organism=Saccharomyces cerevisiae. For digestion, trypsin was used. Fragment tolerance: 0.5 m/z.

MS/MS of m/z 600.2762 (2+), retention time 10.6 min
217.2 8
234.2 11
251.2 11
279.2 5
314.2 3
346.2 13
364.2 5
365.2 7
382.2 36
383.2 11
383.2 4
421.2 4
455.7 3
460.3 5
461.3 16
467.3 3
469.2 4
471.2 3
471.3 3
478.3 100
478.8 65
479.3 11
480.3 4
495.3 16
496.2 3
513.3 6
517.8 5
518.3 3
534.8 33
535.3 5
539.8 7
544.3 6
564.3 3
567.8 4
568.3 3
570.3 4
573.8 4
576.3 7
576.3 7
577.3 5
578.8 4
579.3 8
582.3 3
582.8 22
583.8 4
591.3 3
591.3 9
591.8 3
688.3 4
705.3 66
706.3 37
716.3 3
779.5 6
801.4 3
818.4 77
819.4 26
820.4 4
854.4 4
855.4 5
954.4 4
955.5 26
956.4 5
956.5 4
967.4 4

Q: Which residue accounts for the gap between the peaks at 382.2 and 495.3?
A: Difference 113.1, in line with leucine or isoleucine (L/I) (residue mass 113.1).

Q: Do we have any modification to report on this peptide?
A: No modifications to list.

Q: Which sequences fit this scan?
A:
1) MLHLEDDNGR - 0.99

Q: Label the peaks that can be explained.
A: 346.2 = y3 | 461.3 = y4 | 576.3 = y5 | 705.3 = y6 | 818.4 = y7 | 955.5 = y8 | 478.3 = y8^2+ | 534.8 = y9^2+ | 382.2 = b3 | 495.3 = b4 | 854.4 = b7 | 688.3 = y6-NH3 | 801.4 = y7-NH3 | 364.2 = b3-H2O | 217.2 = a2 | 467.3 = a4 | 591.3 = parent-H2O^2+ | 383.2 = b3 isotope | 496.2 = b4 isotope | 706.3 = y6 isotope | 819.4 = y7 isotope | 956.4 = y8 isotope